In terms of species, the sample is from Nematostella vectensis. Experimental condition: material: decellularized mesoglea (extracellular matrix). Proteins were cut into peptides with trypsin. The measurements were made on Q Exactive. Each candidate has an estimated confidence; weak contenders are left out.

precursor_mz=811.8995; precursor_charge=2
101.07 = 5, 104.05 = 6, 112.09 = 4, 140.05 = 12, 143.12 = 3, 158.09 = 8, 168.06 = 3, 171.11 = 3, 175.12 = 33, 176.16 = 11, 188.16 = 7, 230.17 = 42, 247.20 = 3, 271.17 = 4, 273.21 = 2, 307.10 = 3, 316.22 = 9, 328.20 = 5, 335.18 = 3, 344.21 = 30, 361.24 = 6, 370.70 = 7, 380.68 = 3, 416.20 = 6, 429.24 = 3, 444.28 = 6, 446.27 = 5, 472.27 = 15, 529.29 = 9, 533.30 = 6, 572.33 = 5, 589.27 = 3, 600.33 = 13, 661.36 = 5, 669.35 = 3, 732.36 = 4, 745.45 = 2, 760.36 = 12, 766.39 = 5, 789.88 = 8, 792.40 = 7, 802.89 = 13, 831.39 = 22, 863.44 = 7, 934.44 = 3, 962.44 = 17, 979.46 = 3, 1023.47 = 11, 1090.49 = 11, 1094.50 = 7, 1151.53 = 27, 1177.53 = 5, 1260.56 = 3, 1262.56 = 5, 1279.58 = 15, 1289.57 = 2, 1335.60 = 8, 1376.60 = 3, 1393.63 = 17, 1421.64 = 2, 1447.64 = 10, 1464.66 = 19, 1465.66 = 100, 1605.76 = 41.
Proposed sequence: [TMT6plex]-NQGAC[Carbamidomethyl]AMQSTGIR [confident]
Modified residues: a TMT 6/10/11-plex tag on the N-terminus and carbamidomethylation on C5
Theoretical neutral mass: 1621.7867 Da
Explained intensity: 58%
From protein: MAM and LDL-receptor class A domain-containing protein (NEMVEDRAFT_v1g239043, A7RL31)
Protein positions: 4720-4732
Order not fixed by the main ion series: T10-G11
Peak labels:
175.12: y1
446.27: y4
533.30: y5
661.36: y6
792.40: y7
863.44: y8
1023.47: y9
1094.50: y10
1151.53: y11
1279.58: y12
344.21: b1
472.27: b2
529.29: b3
600.33: b4
760.36: b5
831.39: b6
962.44: b7
1090.49: b8
1177.53: b9
1335.60: b11
158.09: y1-NH3
271.17: y2-NH3
328.20: y3-NH3
429.24: y4-NH3
1262.56: y12-NH3
1260.56: b10-H2O
316.22: a1
444.28: a2
572.33: a4
732.36: a5
934.44: a7
802.89: precursor-H2O^2
143.12: internal GI-CO
171.11: internal GI
101.07: immonium Q
104.05: immonium M
112.09: immonium R-NH3
230.17: intact tag